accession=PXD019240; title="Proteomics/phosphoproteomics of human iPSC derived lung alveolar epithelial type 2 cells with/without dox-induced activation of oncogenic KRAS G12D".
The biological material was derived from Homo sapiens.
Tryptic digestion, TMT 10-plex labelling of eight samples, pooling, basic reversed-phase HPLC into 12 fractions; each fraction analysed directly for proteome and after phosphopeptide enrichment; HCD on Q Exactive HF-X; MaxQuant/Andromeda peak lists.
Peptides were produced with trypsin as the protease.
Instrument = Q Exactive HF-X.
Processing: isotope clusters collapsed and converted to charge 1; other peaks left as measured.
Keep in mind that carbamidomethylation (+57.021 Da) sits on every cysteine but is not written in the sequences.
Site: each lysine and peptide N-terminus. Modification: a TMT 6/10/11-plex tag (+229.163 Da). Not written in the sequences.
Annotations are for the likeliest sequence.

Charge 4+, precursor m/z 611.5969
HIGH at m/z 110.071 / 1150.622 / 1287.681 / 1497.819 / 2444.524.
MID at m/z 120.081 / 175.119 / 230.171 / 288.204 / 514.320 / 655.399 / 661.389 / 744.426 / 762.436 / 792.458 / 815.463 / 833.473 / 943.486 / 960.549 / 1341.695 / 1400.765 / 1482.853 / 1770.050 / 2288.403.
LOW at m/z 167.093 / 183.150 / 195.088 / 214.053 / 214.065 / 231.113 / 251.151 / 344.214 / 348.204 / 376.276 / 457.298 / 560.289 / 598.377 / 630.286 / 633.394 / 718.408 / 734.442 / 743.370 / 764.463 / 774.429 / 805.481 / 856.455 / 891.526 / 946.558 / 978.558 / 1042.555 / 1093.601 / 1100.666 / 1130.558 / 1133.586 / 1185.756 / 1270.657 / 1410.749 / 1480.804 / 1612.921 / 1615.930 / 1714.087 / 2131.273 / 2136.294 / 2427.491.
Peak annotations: immonium H = 110.07, immonium F = 120.08, HG-CO internal = 167.09, y1 = 175.12, HG internal = 195.09, intact tag = 230.17, LH internal = 251.15, b1 = 344.21, PLH internal = 348.20, b2 = 457.30, b3 = 514.32, a4 = 633.39, b4 = 661.39, a5 = 734.44, b5-H2O = 744.43, b5 = 762.44, a6 = 805.48, b6-H2O = 815.46, b6 = 833.47, b7 = 946.56, y7 = 1093.60, y8-NH3 = 1133.59, y8 = 1150.62, y9-NH3 = 1270.66, y9 = 1287.68, y10 = 1400.77, y11-NH3 = 1480.80, y11 = 1497.82
Candidate peptides:
1) NLGFTAIPLHGQMSQSKR, secure
Formula: C102[13C]8H181N29[15N]2O29S | Theoretical neutral mass: 2442.3571 Da | Protein: Probable ATP-dependent RNA helicase DDX47 (DDX47, Q9H0S4) | Residues: 285-302 | Species: Homo sapiens | Residues whose order the peaks leave open: Q12-K17